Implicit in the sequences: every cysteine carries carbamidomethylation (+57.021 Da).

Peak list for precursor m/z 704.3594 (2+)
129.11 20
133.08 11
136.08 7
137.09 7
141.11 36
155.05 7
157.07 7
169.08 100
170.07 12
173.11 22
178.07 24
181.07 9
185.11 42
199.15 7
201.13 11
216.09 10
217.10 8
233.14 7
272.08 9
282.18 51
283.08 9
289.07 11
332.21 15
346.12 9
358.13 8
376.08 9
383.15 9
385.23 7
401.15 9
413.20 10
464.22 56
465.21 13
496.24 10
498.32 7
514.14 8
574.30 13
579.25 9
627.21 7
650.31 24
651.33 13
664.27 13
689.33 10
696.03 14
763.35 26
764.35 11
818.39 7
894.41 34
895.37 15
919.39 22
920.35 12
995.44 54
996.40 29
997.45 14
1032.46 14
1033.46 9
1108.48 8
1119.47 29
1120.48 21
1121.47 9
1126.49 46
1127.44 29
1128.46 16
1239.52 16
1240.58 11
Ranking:
  PAIMTMLADHAAR(+10.01): confident
Modified residues: a heavy SILAC label on R13 | Mass error: +0.3 ppm | Cleavages seen: 9 of 12 | Source protein: Exportin-1 (XPO1, O14980) | Position in protein: 2-14 | Protein's organism: Homo sapiens | Residues whose order the peaks leave open: P1-A2, H10-A12
Peaks accounted for:
141.11  a2
169.08  b2
185.11  y1
282.18  b3
385.23  a4
413.20  b4
464.22  y4
465.21  y4 isotope
496.24  b5-H2O
498.32  y9++
514.14  b5
579.25  y5
627.21  b6-H2O
650.31  y6
763.35  y7
764.35  y7 isotope
894.41  y8
895.37  y8 isotope
995.44  y9
996.40  y9 isotope
1108.48  y10-H2O
1126.49  y10
1127.44  y10 isotope
1239.52  y11
1240.58  y11 isotope

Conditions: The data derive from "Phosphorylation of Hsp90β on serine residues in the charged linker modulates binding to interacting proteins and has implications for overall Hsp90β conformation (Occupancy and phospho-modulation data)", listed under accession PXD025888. Species of origin: Homo sapiens. The experiment used Orbitrap Fusion as its mass spectrometer. Fragment masses are of low resolution, good to about 0.5 m/z.